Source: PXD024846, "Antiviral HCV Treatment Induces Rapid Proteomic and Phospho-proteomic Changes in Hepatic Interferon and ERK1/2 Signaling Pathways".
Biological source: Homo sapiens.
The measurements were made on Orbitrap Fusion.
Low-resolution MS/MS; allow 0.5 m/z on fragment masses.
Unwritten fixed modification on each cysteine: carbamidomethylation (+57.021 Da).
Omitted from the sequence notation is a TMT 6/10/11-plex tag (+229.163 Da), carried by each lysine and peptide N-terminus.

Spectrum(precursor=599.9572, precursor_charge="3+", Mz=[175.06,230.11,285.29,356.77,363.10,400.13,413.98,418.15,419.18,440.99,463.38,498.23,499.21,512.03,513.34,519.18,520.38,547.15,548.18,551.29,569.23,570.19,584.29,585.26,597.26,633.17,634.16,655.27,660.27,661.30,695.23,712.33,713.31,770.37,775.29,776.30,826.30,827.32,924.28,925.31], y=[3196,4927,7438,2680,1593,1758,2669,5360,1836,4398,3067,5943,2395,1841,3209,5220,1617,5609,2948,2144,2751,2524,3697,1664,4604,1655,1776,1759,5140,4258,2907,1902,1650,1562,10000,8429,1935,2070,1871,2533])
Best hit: AGT(ph)GVDNVDLEAATR [99%]
Chemical formula: C68[13C]4H122N20[15N]O30P | Cleavages seen: 7 of 14 | Protein: D-3-phosphoglycerate dehydrogenase (PHGDH, O43175) | Position in protein: 76-90 | Protein's organism: Homo sapiens | Order not fixed by the main ion series: A1-V5, D6-N7, A12-T14
Peak assignments:
175.06 → y1
356.77 → b6-H3PO4 2+
400.13 → y4-H2O
418.15 → y4
419.18 → y4 13C
463.38 → b8-H3PO4 2+
498.23 → b4-H3PO4
499.21 → b4-H3PO4 13C
512.03 → b8 2+
547.15 → y5
597.26 → b5-H3PO4
660.27 → y6
695.23 → b5
712.33 → b6-H3PO4
775.29 → y7
826.30 → b7-H3PO4
924.28 → b7
925.31 → b8-H3PO4